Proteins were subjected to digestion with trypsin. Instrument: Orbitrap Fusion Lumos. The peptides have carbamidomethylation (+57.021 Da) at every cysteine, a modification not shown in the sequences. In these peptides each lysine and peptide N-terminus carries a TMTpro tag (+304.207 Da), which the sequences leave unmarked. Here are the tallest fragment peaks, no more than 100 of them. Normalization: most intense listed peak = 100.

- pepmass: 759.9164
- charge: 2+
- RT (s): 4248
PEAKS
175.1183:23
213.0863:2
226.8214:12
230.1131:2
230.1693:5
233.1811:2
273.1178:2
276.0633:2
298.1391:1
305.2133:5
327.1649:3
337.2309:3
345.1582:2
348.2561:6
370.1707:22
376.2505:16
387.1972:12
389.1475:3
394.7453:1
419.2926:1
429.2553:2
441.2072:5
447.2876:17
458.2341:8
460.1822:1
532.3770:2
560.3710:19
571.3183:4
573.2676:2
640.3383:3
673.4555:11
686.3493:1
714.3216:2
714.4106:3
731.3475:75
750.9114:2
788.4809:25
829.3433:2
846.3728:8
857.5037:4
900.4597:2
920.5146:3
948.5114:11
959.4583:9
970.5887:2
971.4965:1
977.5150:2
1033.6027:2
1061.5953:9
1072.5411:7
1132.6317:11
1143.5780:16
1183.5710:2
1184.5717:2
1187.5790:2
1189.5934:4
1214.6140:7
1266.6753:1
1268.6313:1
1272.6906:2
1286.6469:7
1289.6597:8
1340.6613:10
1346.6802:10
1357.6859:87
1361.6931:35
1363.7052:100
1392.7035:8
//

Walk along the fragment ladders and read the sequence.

The neutral mass of the precursor (m/z 759.9164, 2+) is 1517.818 Da.

y ions read from the C-terminal end; the starting point is water plus a proton (19.018):
y1 175.1183: +156.1005 = R
y3 387.1972: +212.0789 = maybe D + P; order not shown
y4 458.2341: +71.0369 = A
y5 571.3183: +113.0842 = L/I
y6 731.3475: +160.0292 = C(+57.02)
y7 846.3728: +115.0253 = D
y8 959.4583: +113.0855 = L/I
y9 1072.5411: +113.0828 = L/I
y10 1143.5780: +71.0369 = A
Final y -> MH+: 375.25 = A with the terminal +304.21

For the b series, read from the N-terminus and start from a proton (1.007):
b1 376.2505: +375.2432 = A with the terminal +304.21
b2 447.2876: +71.0371 = A
b3 560.3710: +113.0834 = L/I
b4 673.4555: +113.0845 = L/I
b5 788.4809: +115.0254 = D
b6 948.5114: +160.0305 = C(+57.02)
b7 1061.5953: +113.0839 = L/I
b8 1132.6317: +71.0364 = A
MH+ - H2O - last b ion: 368.18 = an unread stretch

Sequence with mass gaps: AALLDCLA<gap 212.0789>R. L = Leu or Ile.

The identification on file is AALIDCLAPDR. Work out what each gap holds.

212.0789 = PD (calculated 212.080)
The peptide's calculated mass is 1517.820 Da.

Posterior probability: 0.99
Interpreted peaks:
175.1183: y1
213.0863: internal PD
273.1178: y2-NH3
276.0633: internal DC
305.2133: cleaved tag
345.1582: internal CLA
348.2561: a1
370.1707: y3-NH3
376.2505: b1
387.1972: y3
389.1475: internal IDC
419.2926: a2
441.2072: y4-NH3
447.2876: b2
458.2341: y4
460.1822: internal DCLA
532.3770: a3
560.3710: b3
571.3183: y5
673.4555: b4
714.3216: y6-NH3
731.3475: y6
750.9114: precursor-H2O^2+
788.4809: b5
829.3433: y7-NH3
846.3728: y7
920.5146: a6
948.5114: b6
959.4583: y8
1033.6027: a7
1061.5953: b7
1072.5411: y9
1132.6317: b8
1143.5780: y10